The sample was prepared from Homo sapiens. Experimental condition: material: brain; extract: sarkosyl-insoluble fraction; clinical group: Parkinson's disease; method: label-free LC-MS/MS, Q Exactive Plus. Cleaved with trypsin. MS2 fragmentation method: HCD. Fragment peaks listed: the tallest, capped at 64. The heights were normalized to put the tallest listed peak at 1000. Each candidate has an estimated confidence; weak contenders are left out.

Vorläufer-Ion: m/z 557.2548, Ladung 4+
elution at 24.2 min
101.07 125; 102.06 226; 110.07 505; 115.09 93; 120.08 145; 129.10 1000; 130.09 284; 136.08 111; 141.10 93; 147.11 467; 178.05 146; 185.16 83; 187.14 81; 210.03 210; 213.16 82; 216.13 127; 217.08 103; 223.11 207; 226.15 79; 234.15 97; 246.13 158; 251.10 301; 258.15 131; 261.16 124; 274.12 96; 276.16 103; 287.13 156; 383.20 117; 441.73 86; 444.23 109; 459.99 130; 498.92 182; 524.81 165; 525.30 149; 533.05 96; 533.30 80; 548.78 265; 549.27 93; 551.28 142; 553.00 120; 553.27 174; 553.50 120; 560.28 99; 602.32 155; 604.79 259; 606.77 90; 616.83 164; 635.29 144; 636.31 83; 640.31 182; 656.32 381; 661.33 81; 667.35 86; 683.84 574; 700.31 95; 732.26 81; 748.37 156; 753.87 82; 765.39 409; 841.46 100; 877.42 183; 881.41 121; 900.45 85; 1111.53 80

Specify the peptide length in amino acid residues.
Its length is 19 residues.

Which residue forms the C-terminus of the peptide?
K = lysine.

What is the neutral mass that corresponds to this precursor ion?
2224.990 Da, obtained as 4 × (m/z − 1.00728).

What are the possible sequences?
1) KDEEN[+0.9840]DSKAPPHELTEEEK (prob. 90%)

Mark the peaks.
imm(E) at 102.06; imm(H) at 110.07; y1-H2O at 129.10; y1-NH3 at 130.09; y1 at 147.11; a2 at 216.13; y2-H2O at 258.15; y2 at 276.16; y13³⁺ at 498.92; prec-NH3⁴⁺ at 553.00; y10²⁺ at 604.79; b11²⁺ at 606.77; y5 at 635.29; y11²⁺ at 640.31; b6 at 732.26; y6 at 748.37; y7 at 877.42; y9 at 1111.53

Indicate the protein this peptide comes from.
Cytoplasmic dynein 1 intermediate chain 2 (DYNC1I2, Q13409), residues 195 to 213.

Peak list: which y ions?
y1, y2, y5, y6, y7, y9, y10, y11 and y13.